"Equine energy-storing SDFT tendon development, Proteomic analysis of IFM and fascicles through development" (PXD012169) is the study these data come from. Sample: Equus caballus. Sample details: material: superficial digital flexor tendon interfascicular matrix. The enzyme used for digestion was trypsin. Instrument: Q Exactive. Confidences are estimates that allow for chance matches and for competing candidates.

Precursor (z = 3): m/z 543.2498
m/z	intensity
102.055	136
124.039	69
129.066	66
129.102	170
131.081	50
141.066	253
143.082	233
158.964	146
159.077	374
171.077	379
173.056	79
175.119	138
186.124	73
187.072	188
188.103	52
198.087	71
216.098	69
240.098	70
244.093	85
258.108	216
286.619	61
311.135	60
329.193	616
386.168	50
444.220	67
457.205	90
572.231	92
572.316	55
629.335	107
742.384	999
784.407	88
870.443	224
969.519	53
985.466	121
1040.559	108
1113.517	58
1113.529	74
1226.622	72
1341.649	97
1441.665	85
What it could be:
- GEP(+15.99)GSAGADGAP(+15.99)GKDGPR (70%)
- something else (30%)
Observed mass: 1626.728 Da
Assigned peaks: 102.055 imm(E), 129.066 internal AG, 143.082 internal P(+15.99)G-CO, 159.077 a2, 171.077 internal P(+15.99)G, 173.056 internal DG, 175.119 y1, 186.124 internal GK, 187.072 b2, 198.087 internal GSA-H2O, 216.098 internal GSA, 240.098 internal P(+15.99)GS-H2O, 244.093 internal GAD, 258.108 internal P(+15.99)GS, 329.193 y3, 386.168 internal P(+15.99)GSAG, 444.220 y4, 457.205 internal P(+15.99)GSAGA, 572.231 b7, 572.316 y5, 629.335 y6, 742.384 y7, 870.443 y9, 985.466 y10, 1113.529 y12, 1441.665 y16